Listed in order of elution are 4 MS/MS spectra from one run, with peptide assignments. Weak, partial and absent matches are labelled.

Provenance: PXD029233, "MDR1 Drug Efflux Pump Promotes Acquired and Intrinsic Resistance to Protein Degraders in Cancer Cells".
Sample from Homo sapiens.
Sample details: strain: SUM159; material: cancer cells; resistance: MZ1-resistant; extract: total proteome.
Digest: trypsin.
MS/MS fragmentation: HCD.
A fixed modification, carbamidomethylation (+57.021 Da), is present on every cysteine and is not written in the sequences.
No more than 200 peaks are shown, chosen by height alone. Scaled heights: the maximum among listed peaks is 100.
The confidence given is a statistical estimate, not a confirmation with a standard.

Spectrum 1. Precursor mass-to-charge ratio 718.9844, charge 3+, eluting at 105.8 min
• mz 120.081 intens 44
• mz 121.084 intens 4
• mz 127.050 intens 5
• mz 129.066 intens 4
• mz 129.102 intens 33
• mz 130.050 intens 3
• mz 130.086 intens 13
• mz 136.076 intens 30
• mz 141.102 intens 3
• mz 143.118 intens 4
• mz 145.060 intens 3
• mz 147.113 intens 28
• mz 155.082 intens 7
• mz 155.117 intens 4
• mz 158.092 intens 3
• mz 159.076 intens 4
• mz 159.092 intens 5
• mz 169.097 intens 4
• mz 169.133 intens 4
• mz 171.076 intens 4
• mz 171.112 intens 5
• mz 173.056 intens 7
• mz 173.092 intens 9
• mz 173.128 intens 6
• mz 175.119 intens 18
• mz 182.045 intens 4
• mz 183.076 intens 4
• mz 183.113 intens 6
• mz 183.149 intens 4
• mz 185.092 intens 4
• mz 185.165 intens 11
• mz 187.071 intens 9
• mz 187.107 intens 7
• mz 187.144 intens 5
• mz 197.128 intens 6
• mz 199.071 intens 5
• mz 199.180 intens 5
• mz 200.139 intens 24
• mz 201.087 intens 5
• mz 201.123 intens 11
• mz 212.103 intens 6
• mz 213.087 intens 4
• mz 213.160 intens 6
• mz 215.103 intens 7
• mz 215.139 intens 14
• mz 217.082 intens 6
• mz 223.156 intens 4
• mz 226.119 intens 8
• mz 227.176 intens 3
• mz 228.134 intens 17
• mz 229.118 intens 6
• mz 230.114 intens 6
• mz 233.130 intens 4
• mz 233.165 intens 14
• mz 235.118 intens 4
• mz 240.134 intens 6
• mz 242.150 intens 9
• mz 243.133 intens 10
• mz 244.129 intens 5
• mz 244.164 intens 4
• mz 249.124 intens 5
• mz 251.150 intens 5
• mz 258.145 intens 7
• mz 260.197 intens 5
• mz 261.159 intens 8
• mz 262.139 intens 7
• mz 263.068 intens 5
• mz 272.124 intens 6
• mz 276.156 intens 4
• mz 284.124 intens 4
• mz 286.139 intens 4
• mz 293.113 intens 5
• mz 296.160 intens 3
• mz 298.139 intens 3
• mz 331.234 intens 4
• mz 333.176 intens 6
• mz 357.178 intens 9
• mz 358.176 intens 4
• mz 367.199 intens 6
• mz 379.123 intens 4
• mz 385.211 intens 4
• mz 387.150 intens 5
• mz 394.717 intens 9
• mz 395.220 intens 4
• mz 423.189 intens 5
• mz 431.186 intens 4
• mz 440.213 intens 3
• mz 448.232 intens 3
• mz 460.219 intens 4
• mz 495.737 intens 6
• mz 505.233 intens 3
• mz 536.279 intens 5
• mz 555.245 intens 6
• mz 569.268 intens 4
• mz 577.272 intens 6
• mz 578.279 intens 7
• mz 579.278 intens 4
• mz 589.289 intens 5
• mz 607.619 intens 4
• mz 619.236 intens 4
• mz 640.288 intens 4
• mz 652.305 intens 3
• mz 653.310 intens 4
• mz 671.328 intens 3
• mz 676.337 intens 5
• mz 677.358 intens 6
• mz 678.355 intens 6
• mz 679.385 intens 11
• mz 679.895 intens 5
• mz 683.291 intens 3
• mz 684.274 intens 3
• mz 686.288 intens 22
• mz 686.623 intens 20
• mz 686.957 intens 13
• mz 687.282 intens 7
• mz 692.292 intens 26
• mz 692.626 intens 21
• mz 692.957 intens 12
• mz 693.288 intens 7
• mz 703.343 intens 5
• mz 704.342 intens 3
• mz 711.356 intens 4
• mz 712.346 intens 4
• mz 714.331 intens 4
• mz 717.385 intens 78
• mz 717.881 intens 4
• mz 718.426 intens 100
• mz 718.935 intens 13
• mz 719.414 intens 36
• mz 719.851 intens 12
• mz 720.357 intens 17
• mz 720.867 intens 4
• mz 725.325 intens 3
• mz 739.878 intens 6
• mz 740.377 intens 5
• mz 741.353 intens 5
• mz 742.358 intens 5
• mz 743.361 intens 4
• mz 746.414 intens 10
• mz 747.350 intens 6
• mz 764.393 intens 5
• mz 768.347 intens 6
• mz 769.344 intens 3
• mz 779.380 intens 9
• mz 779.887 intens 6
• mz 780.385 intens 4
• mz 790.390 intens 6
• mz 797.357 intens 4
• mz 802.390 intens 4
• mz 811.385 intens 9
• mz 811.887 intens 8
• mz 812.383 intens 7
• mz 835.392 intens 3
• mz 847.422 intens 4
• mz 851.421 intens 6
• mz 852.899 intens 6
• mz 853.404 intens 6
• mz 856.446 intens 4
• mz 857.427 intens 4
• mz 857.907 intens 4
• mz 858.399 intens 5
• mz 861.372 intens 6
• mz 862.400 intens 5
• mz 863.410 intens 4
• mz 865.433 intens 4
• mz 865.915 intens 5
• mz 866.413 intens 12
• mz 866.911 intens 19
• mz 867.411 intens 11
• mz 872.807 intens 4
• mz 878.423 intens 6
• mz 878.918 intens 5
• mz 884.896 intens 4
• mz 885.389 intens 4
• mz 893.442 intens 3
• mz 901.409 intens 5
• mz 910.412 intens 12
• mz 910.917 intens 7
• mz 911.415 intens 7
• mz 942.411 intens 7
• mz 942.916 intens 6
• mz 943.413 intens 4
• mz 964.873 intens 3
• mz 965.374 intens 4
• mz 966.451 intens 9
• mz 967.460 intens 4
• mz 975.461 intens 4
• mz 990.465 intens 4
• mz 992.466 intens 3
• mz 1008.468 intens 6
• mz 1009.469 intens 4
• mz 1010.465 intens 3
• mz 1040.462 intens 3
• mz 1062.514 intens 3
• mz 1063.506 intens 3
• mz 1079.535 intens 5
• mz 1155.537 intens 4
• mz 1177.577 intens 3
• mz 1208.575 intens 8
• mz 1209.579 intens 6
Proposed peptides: {"GDVDMSEVEHFM[Dioxidation]PILM[Oxidation]EK": "25%", "GDVDM[Dioxidation]SEVEHFMPILM[Oxidation]EK": "10%"}
The peaks do not settle the modification site.
Precursor neutral mass: 2153.931 Da
What each peak is (best match): y1+ at 147.11 | y2+ at 276.16 | y3+ at 423.19 | y3++ at 212.10 | y4+ at 536.28 | y6+ at 746.41 | y11++ at 711.36 | y14++ at 884.90 | y15++ at 942.41 | b2+ at 173.06 | b3+ at 272.12 | b4+ at 387.15 | y1-H2O+ at 129.10 | y1-NH3+ at 130.09 | y2-H2O+ at 258.15 | y14-CH4SO++ at 852.90 | y15-CH4SO++ at 910.41 | y17-H2O++ at 1040.46 | a2+ at 145.06 | a3+ at 244.13 | imm(F) at 120.08 | imm(F) 13C at 121.08 | y14-CH4SO++ 13C at 853.40 | y14++ 13C at 885.39 | y15-CH4SO++ 13C at 910.92 | y15-CH4SO++ 13C2 at 911.42 | y15++ 13C at 942.92 | y15++ 13C2 at 943.41

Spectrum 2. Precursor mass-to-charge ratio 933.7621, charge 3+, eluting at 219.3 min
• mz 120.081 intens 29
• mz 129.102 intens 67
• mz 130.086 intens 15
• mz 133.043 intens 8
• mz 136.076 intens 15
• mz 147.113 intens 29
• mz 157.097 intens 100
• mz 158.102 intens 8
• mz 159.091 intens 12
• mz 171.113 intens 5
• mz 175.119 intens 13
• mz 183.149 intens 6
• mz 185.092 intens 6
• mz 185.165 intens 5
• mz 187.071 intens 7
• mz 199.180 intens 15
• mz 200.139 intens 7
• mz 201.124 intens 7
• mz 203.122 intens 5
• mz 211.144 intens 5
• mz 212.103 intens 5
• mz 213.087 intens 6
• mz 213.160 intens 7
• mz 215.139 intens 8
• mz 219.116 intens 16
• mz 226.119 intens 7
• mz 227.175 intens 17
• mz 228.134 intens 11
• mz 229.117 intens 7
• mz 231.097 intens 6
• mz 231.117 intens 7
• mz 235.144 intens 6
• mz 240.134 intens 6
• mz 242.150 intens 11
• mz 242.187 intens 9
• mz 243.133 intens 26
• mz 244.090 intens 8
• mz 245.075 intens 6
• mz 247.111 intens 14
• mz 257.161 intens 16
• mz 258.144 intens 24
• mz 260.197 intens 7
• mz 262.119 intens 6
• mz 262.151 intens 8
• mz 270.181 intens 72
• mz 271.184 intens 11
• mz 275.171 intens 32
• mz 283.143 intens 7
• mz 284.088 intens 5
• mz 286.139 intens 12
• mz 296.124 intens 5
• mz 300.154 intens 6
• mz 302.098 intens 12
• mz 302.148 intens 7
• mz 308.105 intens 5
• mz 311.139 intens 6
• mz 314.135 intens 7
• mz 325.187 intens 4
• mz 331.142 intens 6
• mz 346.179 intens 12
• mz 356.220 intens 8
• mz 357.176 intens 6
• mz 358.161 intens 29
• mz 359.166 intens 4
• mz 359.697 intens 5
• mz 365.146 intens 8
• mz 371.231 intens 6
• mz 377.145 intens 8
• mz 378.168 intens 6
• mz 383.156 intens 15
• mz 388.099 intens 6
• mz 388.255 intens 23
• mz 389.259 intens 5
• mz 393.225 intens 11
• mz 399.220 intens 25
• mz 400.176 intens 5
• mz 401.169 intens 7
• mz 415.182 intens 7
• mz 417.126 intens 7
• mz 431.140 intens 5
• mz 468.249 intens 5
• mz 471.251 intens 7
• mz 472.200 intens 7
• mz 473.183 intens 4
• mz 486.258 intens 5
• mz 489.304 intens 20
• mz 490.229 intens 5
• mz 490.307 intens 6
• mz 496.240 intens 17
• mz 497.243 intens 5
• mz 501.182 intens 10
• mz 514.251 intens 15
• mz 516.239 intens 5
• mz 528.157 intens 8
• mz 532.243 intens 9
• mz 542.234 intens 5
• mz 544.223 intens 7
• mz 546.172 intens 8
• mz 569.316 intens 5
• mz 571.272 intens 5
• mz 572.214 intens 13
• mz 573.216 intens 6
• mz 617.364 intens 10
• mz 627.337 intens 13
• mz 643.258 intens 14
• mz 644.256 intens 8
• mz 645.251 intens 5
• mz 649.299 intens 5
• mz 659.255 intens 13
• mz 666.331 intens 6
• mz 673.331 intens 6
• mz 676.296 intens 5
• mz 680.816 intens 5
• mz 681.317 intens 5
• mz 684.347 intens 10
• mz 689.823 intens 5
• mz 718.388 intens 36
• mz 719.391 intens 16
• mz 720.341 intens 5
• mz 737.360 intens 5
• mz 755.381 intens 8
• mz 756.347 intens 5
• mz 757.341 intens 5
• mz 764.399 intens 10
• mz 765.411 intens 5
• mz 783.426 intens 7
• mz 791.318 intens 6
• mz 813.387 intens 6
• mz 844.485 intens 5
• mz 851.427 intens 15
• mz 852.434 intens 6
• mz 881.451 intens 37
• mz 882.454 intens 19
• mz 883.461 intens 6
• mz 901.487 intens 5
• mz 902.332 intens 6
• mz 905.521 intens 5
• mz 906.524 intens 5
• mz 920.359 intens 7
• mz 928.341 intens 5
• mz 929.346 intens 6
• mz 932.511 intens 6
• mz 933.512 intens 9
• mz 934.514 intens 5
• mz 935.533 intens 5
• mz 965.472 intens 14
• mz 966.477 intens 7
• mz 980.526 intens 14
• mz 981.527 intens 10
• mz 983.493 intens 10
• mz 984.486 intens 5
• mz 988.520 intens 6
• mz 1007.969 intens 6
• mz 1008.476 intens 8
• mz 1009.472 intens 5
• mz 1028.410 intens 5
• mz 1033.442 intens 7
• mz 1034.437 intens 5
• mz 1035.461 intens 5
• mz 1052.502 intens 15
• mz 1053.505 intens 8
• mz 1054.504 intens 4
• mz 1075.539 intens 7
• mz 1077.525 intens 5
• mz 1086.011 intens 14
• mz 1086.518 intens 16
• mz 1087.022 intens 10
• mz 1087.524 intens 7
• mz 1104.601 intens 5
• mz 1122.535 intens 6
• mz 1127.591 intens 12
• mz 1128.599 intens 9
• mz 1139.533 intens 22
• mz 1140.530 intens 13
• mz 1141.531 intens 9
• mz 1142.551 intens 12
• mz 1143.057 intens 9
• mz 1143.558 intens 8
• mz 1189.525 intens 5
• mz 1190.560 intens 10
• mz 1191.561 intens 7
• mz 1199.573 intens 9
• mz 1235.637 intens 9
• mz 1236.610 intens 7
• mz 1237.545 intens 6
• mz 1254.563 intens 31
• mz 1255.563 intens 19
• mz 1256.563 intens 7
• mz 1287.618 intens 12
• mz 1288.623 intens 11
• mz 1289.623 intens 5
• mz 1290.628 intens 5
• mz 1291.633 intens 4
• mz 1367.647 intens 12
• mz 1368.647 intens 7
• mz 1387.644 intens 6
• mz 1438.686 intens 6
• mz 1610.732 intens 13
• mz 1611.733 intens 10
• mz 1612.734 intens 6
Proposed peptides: {"[Carbamyl]-LLEDGEDFNLGDALDSSNSM[Oxidation]QTIQK": "90%"}
Share of listed intensity explained: 50%
Cleavages seen: 19 of 24
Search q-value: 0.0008
Precursor neutral mass: 2798.264 Da
What each peak is: y1+ at 147.11 | y2+ at 275.17 | y3+ at 388.26 | y4+ at 489.30 | y5+ at 617.36 | y6+ at 764.40 | y7+ at 851.43 | y8+ at 965.47 | y9+ at 1052.50 | y10+ at 1139.53 | y11+ at 1254.56 | y12+ at 1367.65 | y13+ at 1438.69 | y15+ at 1610.73 | b1+ at 157.10 | b2+ at 270.18 | b3+ at 399.22 | b4+ at 514.25 | b5+ at 571.27 | y1-NH3+ at 130.09 | y2-H2O+ at 257.16 | y2-NH3+ at 258.14 | y10-CH4SO+ at 1075.54 | y11-CH4SO+ at 1190.56 | y11-NH3+ at 1237.55 | b4-H2O+ at 496.24 | a1+ at 129.10 | a2+ at 242.19 | a3+ at 371.23 | a4+ at 486.26 | internal LG at 171.11 | internal GE at 187.07 | internal NL-CO at 200.14 | internal LD-CO at 201.12 | internal TI at 215.14 | internal NL at 228.13 | internal LD at 229.12 | internal IQ at 242.15 | internal LE at 243.13 | internal ED at 245.08 | internal FN at 262.12 | internal EDG-H2O at 284.09 | internal LGD at 286.14 | internal DAL at 300.15 | internal EDG at 302.10 | internal LGDA at 357.18 | internal LED at 358.16 | internal DFN at 377.15 | internal LEDG at 415.18 | internal DGED at 417.13 | internal EDGE at 431.14 | internal DFNL at 490.23 | imm(F) at 120.08 | b1+ 13C at 158.10 | b2+ 13C at 271.18 | internal LED 13C at 359.17 | y3+ 13C at 389.26 | y4+ 13C at 490.31 | b4-H2O+ 13C at 497.24 | y7+ 13C at 852.43 | y8+ 13C at 966.48 | y9+ 13C at 1053.51 | y9+ 13C2 at 1054.50 | y10+ 13C at 1140.53 | y10+ 13C2 at 1141.53 | y11-CH4SO+ 13C at 1191.56 | y11+ 13C at 1255.56 | y11+ 13C2 at 1256.56 | y12+ 13C at 1368.65 | y15+ 13C at 1611.73 | y15+ 13C2 at 1612.73

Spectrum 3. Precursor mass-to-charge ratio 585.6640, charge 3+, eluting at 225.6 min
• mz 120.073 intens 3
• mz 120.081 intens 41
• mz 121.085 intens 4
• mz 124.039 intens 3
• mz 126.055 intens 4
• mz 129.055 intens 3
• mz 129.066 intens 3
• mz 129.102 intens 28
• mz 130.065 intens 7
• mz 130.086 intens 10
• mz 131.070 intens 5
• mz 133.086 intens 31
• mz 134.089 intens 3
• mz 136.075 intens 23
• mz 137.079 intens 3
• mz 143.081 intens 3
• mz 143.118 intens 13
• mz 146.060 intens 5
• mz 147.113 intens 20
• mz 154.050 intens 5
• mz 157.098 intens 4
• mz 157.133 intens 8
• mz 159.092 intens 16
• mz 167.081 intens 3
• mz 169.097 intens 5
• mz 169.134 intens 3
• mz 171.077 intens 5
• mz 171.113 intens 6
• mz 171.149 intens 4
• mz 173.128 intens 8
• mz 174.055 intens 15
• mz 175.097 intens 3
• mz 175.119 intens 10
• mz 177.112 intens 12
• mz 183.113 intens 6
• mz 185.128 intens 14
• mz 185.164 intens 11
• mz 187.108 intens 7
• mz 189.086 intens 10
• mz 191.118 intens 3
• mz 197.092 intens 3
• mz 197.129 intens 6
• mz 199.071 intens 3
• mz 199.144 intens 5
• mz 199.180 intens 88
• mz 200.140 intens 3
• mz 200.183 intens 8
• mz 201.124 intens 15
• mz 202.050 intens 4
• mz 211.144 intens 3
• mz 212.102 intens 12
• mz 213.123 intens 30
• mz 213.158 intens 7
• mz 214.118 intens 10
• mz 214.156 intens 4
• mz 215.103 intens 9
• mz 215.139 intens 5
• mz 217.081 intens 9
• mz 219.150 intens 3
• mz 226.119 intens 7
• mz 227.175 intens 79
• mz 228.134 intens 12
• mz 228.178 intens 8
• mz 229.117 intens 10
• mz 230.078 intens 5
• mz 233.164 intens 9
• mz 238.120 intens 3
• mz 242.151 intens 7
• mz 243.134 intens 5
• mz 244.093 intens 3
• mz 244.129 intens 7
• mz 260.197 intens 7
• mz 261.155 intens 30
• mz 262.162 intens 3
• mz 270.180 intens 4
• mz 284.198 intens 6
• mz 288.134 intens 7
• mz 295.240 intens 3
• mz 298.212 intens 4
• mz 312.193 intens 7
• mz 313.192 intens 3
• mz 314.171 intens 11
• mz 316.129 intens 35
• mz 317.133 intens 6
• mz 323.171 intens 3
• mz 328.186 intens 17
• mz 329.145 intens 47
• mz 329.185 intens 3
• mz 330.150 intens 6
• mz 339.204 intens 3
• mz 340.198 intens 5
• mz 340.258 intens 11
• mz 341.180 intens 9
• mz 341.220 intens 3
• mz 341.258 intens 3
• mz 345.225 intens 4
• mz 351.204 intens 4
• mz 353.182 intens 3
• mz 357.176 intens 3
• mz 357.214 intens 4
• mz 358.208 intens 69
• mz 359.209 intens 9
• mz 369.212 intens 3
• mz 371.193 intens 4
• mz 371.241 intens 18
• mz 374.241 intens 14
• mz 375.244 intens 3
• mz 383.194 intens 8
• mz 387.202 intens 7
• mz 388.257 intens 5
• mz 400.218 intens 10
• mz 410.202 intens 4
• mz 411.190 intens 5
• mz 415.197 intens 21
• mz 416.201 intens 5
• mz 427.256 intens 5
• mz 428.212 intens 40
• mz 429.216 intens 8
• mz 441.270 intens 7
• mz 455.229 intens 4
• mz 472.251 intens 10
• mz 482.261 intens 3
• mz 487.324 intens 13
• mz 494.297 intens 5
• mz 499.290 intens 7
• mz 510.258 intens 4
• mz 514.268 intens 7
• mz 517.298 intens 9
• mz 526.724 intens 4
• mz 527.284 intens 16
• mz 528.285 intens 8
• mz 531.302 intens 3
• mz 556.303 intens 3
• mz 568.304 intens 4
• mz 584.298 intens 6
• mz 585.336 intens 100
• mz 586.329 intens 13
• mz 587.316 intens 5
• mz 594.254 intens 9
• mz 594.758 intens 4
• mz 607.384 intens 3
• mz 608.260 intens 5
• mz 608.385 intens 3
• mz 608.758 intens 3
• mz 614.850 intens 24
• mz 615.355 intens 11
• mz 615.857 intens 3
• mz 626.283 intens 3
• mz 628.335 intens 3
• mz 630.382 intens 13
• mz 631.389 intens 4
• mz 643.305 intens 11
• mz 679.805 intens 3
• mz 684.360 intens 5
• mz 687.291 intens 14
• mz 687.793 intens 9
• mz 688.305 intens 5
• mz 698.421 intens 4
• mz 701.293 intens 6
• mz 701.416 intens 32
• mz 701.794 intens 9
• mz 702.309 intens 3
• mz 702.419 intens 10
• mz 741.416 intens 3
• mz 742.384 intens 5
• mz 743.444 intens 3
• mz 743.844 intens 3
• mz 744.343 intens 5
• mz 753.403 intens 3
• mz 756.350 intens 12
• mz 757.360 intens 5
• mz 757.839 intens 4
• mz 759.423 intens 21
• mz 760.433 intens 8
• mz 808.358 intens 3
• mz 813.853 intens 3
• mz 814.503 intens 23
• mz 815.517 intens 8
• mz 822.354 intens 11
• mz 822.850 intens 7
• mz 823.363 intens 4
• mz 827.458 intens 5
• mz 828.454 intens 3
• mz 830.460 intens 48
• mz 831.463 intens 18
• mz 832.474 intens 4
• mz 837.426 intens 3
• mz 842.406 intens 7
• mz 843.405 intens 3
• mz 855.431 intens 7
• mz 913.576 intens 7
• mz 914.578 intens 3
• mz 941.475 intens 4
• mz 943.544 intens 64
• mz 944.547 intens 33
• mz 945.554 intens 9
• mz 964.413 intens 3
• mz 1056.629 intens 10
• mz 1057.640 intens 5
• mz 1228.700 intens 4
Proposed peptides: {"VNDVVPW[Dioxidation]VLDVILNK": "90%"}
Share of listed intensity explained: 26%
Cleavages seen: 11 of 14
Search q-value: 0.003
Precursor neutral mass: 1753.970 Da
What each peak is: y1+ at 147.11 | y2+ at 261.16 | y3+ at 374.24 | y4+ at 487.32 | y6+ at 701.42 | y7+ at 814.50 | y8+ at 913.58 | y10+ at 1228.70 | y10++ at 614.85 | b2+ at 214.12 | b3+ at 329.15 | b4+ at 428.21 | b5+ at 527.28 | b7+ at 842.41 | b8+ at 941.48 | y1-H2O+ at 129.10 | y1-NH3+ at 130.09 | y2-NH3+ at 244.13 | y3-NH3+ at 357.21 | b2-NH3+ at 197.09 | b4-H2O+ at 410.20 | b4-NH3+ at 411.19 | b5-NH3+ at 510.26 | a4+ at 400.22 | a5+ at 499.29 | internal DVV at 314.17 | internal VLD at 328.19 | internal ILN at 341.22 | internal VPW[Dioxidation] at 415.20 | internal VLDV at 427.26 | internal LDVI at 441.27 | internal VVPW[Dioxidation] at 514.27 | internal PW[Dioxidation]VL at 528.29 | internal PW[Dioxidation]VLD at 643.31 | imm(W) at 159.09 | y2+ 13C at 262.16 | b3+ 13C at 330.15 | y3+ 13C at 375.24 | internal VPW[Dioxidation] 13C at 416.20 | b4+ 13C at 429.22 | y10++ 13C at 615.36 | y10++ 13C2 at 615.86 | y6+ 13C at 702.42 | b7+ 13C at 843.41 | y8+ 13C at 914.58

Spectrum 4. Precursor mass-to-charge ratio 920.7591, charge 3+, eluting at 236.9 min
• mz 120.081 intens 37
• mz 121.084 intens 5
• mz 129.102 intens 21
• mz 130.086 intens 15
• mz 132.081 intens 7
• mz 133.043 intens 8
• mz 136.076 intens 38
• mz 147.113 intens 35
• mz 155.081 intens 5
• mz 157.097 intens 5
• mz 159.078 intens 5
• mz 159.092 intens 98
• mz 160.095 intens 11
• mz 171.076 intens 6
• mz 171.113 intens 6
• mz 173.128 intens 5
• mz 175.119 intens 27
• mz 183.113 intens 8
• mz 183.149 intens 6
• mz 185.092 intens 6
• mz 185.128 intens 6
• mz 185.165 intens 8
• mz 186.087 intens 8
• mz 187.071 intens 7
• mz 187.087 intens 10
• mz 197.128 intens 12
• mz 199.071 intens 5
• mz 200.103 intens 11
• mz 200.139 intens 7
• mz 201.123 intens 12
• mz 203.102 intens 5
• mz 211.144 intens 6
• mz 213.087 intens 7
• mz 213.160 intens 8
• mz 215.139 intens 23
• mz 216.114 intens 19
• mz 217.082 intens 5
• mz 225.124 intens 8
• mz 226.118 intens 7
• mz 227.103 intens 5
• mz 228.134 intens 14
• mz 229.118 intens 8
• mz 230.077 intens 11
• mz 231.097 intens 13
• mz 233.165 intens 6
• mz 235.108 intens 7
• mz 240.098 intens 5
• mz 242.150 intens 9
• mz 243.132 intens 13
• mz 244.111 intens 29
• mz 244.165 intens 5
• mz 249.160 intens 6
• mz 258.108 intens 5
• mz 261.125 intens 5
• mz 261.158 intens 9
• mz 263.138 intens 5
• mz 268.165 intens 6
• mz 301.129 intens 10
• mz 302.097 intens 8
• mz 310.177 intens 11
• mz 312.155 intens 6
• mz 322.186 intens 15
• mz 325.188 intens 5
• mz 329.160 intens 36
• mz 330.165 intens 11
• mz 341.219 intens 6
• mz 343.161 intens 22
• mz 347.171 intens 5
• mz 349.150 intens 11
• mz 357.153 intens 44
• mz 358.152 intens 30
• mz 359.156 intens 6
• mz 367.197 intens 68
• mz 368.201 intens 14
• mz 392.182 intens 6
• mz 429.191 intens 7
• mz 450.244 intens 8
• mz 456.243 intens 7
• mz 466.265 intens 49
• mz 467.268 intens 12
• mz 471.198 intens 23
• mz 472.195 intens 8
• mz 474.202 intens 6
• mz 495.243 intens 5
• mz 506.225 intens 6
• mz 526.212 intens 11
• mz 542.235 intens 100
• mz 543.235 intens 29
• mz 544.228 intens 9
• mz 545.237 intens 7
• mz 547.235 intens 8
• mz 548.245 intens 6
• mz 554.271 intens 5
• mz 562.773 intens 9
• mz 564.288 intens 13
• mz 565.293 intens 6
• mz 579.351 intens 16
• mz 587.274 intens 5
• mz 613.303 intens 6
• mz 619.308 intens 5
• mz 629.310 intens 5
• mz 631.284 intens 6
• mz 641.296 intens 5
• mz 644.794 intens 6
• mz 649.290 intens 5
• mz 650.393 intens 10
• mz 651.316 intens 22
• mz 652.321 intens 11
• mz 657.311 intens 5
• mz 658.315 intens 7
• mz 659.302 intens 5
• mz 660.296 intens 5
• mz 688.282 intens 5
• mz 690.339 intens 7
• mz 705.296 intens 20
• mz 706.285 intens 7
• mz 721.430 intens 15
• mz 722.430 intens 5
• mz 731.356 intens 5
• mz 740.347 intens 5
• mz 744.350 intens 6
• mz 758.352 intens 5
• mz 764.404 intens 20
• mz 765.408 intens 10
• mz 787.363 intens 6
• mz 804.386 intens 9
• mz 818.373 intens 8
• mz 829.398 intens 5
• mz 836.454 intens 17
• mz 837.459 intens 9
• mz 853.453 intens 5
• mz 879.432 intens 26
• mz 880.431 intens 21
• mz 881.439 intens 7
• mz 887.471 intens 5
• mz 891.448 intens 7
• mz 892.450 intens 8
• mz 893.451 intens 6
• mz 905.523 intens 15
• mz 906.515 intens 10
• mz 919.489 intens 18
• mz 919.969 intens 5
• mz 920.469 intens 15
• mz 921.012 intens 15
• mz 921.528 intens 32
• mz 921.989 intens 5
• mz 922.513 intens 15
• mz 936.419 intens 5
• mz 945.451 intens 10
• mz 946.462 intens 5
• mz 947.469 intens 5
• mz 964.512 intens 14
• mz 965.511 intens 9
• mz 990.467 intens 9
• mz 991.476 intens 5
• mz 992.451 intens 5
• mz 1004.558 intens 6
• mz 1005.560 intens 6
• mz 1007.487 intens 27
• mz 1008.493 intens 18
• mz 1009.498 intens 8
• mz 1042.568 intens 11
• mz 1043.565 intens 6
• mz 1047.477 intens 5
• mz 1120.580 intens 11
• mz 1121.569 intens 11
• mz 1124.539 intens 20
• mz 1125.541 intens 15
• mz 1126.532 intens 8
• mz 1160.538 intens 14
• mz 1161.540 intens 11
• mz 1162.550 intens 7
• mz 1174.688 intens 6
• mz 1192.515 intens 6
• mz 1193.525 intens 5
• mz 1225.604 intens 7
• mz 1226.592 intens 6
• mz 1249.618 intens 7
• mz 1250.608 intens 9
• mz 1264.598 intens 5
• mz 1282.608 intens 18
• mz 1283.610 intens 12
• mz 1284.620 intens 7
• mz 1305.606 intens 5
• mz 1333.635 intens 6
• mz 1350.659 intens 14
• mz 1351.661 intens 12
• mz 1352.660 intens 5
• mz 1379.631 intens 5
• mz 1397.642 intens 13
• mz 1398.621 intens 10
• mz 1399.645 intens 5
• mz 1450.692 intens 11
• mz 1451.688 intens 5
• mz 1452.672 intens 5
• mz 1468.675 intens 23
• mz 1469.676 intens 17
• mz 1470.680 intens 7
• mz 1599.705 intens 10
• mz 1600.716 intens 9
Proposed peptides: {"[Carbamyl]-AGWNAYIDNLMADGTCQDAAIVGYK": "70%"}
Precursor neutral mass: 2759.255 Da
What each peak is: y1+ at 147.11 | y2+ at 310.18 | y3+ at 367.20 | y4+ at 466.27 | y5+ at 579.35 | y6+ at 650.39 | y7+ at 721.43 | y8+ at 836.45 | y9+ at 964.51 | y10+ at 1124.54 | y10++ at 562.77 | y11+ at 1225.60 | y11++ at 613.30 | y12+ at 1282.61 | y13+ at 1397.64 | y14+ at 1468.68 | y15+ at 1599.71 | b3+ at 358.15 | b4+ at 472.20 | b6+ at 706.29 | y1-H2O+ at 129.10 | y1-NH3+ at 130.09 | y4-NH3++ at 225.12 | y10-NH3++ at 554.27 | y12-H2O+ at 1264.60 | y13-H2O+ at 1379.63 | b5-NH3+ at 526.21 | b6-H2O+ at 688.28 | internal DAA at 258.11 | internal AIVG at 341.22 | internal IDN at 343.16 | internal NAY at 349.15 | internal YID at 392.18 | internal GWNA at 429.19 | internal IDNL at 456.24 | internal DNLM at 474.20 | internal YIDN at 506.23 | imm(C(cam)) at 133.04 | imm(Y) at 136.08 | imm(W) at 159.09 | imm(W) 13C at 160.10 | b3+ 13C at 359.16 | y3+ 13C at 368.20 | y4+ 13C at 467.27 | y7+ 13C at 722.43 | y8+ 13C at 837.46 | y9+ 13C at 965.51 | y10+ 13C at 1125.54 | y12+ 13C at 1283.61 | y12+ 13C2 at 1284.62 | y14+ 13C at 1469.68 | y14+ 13C2 at 1470.68 | y15+ 13C at 1600.72